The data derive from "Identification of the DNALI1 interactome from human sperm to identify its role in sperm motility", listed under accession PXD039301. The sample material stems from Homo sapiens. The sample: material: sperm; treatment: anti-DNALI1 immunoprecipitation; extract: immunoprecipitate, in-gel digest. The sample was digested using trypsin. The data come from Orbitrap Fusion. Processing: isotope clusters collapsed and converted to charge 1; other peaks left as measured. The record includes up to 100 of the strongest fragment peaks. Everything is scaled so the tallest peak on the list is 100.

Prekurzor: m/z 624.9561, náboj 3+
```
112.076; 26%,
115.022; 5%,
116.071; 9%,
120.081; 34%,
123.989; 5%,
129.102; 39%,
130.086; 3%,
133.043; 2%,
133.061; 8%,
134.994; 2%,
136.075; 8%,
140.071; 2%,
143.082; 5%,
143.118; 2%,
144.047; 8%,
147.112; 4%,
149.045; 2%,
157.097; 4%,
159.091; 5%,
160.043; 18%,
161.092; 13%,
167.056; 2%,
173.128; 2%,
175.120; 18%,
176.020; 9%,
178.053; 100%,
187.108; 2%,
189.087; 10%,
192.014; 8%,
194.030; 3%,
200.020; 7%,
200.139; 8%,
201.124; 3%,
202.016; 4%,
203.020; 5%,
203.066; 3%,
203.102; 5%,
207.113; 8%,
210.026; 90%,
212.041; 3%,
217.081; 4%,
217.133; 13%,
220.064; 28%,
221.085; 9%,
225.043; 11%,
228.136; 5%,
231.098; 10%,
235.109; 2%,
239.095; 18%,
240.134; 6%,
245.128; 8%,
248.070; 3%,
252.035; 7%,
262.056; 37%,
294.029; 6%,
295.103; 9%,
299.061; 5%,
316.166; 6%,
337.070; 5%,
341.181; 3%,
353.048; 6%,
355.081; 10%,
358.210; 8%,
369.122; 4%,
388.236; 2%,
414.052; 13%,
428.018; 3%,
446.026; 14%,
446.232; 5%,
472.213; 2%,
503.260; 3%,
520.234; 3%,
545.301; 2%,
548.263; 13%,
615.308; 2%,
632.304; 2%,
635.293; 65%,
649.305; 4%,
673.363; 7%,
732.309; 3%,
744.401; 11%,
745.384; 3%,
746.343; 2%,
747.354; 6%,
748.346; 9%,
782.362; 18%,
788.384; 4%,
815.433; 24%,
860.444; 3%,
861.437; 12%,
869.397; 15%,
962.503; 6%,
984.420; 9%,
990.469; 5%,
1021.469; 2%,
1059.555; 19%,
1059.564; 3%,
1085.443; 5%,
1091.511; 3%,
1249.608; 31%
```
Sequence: TSKWEK[+27.9949]TDSFSC[+57.0215]NVR
Match probability: 90%
Next best: nothing close
PTMs: formylation on K6 and carbamidomethylation on C12
Mass error: -0.4 ppm
Intensity explained: 21%
Bond coverage: 11 of 14
Stretches of unproven order: T1-S2, K3-W4, N13-V14
Fragment ions:
120.081  F immonium
133.043  C(cam) immonium
159.091  W immonium
161.092  a2
175.120  y1
189.087  b2
388.236  y3
503.260  b4
548.263  y4
632.304  b5
635.293  y5
782.362  y6
788.384  b6
869.397  y7
984.420  y8
1091.511  b9